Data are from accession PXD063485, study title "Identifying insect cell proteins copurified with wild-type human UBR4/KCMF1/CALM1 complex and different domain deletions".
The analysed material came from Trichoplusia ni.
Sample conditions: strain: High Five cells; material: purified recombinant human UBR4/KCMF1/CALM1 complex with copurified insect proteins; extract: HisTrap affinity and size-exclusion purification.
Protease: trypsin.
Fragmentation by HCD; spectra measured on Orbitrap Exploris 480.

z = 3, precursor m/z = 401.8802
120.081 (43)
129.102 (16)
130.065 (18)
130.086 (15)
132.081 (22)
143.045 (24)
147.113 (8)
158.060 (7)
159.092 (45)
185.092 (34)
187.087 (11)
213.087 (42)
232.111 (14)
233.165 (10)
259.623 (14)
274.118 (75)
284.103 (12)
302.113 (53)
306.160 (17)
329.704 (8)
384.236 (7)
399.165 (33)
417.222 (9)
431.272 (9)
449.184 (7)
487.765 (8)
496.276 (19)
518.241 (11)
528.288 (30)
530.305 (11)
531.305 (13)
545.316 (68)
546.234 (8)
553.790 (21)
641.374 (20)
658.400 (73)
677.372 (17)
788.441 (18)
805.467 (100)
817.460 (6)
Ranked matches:
- PDWFLNRQK, probability 0.99
Modified residues: none
Explained intensity: 80%
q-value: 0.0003
Cleavage: one end was not made by the enzyme
Fragment annotation: {"y6": 805.467, "int. DW-CO": 274.118, "y5": 658.400, "y4": 545.316, "int. DW": 302.113, "imm(W)": 159.092, "imm(F)": 120.081, "b2": 213.087, "a2": 185.092, "b3": 399.165, "y4-NH3": 528.288, "y8++": 553.790, "y5-NH3": 641.374, "y7++": 496.276, "y6-NH3": 788.441, "y1-H2O": 129.102, "y1-NH3": 130.086, "int. FLNR": 531.305, "a4": 518.241, "y3": 431.272, "y7-NH3++": 487.765, "y5++": 329.704, "b4": 546.234, "y1": 147.113, "int. DWF": 449.184, "int. LNR": 384.236}